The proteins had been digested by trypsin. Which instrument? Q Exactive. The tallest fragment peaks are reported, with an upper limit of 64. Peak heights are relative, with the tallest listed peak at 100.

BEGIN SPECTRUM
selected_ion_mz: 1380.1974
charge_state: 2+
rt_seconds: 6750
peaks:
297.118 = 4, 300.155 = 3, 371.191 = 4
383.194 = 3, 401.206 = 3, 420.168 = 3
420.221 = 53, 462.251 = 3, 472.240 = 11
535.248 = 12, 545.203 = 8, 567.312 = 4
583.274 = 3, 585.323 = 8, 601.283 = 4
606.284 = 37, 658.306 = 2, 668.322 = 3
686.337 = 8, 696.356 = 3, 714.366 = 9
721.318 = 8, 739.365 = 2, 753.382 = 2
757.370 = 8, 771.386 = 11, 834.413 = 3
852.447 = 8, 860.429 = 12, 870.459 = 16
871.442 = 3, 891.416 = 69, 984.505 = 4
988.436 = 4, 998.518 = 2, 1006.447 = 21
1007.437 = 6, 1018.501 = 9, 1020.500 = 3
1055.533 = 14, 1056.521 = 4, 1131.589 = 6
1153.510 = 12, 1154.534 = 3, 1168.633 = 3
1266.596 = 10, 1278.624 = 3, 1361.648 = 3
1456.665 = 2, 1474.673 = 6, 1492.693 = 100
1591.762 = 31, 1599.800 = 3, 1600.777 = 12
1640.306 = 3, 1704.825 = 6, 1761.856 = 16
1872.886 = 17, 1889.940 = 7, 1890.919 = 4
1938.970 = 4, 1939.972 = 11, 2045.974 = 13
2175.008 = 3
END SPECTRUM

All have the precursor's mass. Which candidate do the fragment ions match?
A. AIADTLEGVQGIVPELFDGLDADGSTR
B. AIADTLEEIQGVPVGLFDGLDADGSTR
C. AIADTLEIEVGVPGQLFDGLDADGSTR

A (AIADTLEGVQGIVPELFDGLDADGSTR). Matched b and y ions per candidate: 22 for A, 13 for B and 14 for C.

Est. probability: 0.99
Interpreted peaks:
300.155	internal-IAD
371.191	b4
401.206	internal-IADT
420.221	y4
472.240	b5
535.248	y5
567.312	b6-H2O
585.323	b6
606.284	y6
696.356	b7-H2O
714.366	b7
721.318	y7
753.382	b8-H2O
771.386	b8
852.447	b9-H2O
870.459	b9
891.416	y9
988.436	y10-H2O
998.518	b10
1006.447	y10
1055.533	b11
1153.510	y11
1168.633	b12
1266.596	y12
1474.673	y14-H2O
1492.693	y14
1591.762	y15
1704.825	y16
1761.856	y17
1872.886	y18-NH3
1889.940	y18